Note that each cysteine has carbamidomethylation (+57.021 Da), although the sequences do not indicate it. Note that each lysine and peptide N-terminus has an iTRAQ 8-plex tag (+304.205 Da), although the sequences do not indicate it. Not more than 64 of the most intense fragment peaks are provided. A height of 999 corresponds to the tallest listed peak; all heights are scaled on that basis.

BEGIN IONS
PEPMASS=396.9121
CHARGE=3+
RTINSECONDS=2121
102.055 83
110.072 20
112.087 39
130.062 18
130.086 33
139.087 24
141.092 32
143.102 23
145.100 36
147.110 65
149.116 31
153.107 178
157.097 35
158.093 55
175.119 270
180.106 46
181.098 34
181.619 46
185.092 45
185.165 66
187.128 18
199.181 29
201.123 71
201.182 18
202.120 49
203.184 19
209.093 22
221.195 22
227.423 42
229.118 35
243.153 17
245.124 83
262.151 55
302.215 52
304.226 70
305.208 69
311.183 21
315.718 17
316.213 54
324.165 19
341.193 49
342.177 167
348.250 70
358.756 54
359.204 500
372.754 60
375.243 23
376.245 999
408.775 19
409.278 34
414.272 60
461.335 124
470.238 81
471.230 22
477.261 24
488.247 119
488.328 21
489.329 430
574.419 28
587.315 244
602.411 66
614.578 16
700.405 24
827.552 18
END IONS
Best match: ALIVEPSR (very strong)
PTMs: only the fixed ones
Formula: C46[13C]7H93N14[15N]O15
Explained intensity: 69%
Backbone bonds with an ion: 7 of 7
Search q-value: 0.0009
Protein: ATP-dependent RNA helicase (DDX1, A0A452E6Q6)
Neutral mass: 1187.714 Da
Stretches of unproven order: none
Labelled peaks: 175.12 y1, 262.15 y2, 359.20 y3, 180.11 y3 2+, 488.25 y4, 587.32 y5, 700.41 y6, 376.25 b1, 489.33 b2, 158.09 y1-NH3, 245.12 y2-NH3, 341.19 y3-H2O, 342.18 y3-NH3, 470.24 y4-H2O, 461.34 a2, 574.42 a3, 157.10 internal PS-CO, 185.09 internal PS, 201.12 internal VE-CO, 229.12 internal VE, 102.06 imm. E, 112.09 imm. R-NH3

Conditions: Taxon: Capra hircus. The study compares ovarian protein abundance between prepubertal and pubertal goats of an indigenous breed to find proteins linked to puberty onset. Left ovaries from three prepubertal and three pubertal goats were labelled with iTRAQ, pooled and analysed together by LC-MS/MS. Sample details: strain: Anhui white goat; material: ovary; itraq mix: prepubertal and pubertal ovaries. Protease for the digest: trypsin. Spectra were acquired on Q Exactive HF.